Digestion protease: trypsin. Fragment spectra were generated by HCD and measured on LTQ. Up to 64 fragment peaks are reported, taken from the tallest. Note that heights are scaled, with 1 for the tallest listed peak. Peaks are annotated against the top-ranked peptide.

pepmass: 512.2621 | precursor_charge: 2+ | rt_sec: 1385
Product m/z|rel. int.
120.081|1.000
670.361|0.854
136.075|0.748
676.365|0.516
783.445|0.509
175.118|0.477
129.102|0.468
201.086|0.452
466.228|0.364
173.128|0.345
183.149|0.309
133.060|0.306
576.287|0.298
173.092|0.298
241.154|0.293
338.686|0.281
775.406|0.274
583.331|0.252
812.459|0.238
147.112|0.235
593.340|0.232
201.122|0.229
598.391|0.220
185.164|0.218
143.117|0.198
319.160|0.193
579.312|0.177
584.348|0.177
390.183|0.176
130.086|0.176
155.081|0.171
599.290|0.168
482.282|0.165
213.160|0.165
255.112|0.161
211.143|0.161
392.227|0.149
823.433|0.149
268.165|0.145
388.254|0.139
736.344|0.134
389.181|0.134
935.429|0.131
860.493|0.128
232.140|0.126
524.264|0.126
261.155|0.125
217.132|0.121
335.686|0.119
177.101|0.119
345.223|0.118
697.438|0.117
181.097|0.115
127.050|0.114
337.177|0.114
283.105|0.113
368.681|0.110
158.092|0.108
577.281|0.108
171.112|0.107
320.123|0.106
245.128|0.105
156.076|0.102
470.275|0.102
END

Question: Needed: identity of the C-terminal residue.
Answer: K = lysine.

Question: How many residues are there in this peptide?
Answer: Peptide length = 8 residues.

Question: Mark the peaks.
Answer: 147.112 y1, 319.160 y2, 466.228 y3, 579.312 y4, 676.365 y5, 338.686 y5(2+), 823.433 y6, 201.086 b2, 129.102 y1-18, 130.086 y1-17, 173.092 a2, 120.081 immonium F

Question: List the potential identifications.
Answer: AEFPIFD[Carbamidomethyl]K
Assignment confidence: high, 90%

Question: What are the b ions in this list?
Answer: b2.

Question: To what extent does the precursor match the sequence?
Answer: Calc. m/z 512.2609, error +2.3 ppm.

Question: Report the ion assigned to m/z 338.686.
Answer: m/z 338.686 = y5(2+); the last 5 residues (PIFDK), charge 2+.

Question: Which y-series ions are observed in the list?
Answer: y1, y2, y3, y4, y5 and y6.